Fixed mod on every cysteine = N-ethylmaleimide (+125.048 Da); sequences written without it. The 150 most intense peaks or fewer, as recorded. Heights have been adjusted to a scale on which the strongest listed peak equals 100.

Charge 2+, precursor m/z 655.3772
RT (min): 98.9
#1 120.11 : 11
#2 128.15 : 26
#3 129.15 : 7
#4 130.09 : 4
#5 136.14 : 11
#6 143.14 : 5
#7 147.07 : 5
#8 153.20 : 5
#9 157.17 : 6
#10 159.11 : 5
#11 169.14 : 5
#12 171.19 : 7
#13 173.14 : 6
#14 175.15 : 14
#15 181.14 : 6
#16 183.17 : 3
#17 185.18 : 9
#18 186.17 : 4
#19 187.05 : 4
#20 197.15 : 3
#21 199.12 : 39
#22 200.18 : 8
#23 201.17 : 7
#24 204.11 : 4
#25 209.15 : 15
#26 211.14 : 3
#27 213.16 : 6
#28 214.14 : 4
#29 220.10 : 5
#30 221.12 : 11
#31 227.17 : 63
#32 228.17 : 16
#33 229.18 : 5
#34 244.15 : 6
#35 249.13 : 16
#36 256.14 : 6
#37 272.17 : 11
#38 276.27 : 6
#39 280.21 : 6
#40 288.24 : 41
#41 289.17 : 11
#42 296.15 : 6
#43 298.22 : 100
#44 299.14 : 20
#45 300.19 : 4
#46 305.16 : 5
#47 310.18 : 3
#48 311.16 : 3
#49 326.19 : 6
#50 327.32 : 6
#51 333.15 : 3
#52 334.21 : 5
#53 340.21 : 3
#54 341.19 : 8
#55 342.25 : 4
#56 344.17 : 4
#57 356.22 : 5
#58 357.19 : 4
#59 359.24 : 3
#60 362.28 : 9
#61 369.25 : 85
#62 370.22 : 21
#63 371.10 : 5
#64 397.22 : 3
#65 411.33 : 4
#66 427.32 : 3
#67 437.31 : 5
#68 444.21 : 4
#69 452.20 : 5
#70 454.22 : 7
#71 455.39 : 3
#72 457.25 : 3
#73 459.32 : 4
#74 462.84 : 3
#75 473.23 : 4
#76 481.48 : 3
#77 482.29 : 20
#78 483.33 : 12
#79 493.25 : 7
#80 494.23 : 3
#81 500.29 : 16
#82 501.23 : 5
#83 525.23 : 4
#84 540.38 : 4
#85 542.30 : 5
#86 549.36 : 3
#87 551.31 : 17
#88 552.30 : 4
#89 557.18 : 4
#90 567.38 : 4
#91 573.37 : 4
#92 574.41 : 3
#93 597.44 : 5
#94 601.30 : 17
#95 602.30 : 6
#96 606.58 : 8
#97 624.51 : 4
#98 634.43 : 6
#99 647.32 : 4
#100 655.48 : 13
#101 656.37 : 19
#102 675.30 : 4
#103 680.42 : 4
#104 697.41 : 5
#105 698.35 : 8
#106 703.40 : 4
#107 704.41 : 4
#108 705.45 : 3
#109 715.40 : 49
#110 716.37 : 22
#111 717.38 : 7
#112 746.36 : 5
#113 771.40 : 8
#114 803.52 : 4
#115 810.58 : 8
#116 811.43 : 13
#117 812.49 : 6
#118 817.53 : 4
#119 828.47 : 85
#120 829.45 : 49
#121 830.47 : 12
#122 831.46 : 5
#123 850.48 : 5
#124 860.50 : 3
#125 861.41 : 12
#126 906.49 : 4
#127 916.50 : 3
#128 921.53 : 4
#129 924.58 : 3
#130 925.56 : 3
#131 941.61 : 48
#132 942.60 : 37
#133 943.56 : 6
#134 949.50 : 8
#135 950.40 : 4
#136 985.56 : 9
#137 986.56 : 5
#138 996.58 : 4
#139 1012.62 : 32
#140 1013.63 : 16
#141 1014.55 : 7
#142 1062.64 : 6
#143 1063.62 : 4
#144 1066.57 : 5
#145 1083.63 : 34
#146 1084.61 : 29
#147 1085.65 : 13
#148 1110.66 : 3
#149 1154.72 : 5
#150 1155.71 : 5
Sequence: (+42.01)-IAAAILNTPDLR
ID confidence: 80%
Next best: other [20%]
Neutral mass: 1308.740 Da
Assigned peaks:
175.15 y1
288.24 y2
500.29 y4
601.30 y5
715.40 y6
828.47 y7
941.61 y8
1012.62 y9
1083.63 y10
1154.72 y11
227.17 b2
298.22 b3
369.25 b4
482.29 b5
810.58 b8
157.17 y1-H2O
697.41 y6-H2O
698.35 y6-NH3
811.43 y7-NH3
924.58 y8-NH3
1066.57 y10-NH3
209.15 b2-H2O
280.21 b3-H2O
128.15 a1
199.12 a2
370.22 b4 M+1
501.23 y4 M+1
602.30 y5 M+1
716.37 y6 M+1
812.49 y7-NH3 M+1
829.45 y7 M+1
942.60 y8 M+1
1013.63 y9 M+1
1084.61 y10 M+1

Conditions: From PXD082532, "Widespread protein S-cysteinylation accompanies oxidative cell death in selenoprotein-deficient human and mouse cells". The study's record names Homo sapiens and Mus musculus. Conditions of this sample: extract: in-gel tryptic digest. Peptides were generated by digestion with trypsin. The spectra come from Orbitrap Fusion Lumos, and fragmentation was by HCD. Fragment masses are of low resolution, good to about 0.5 m/z.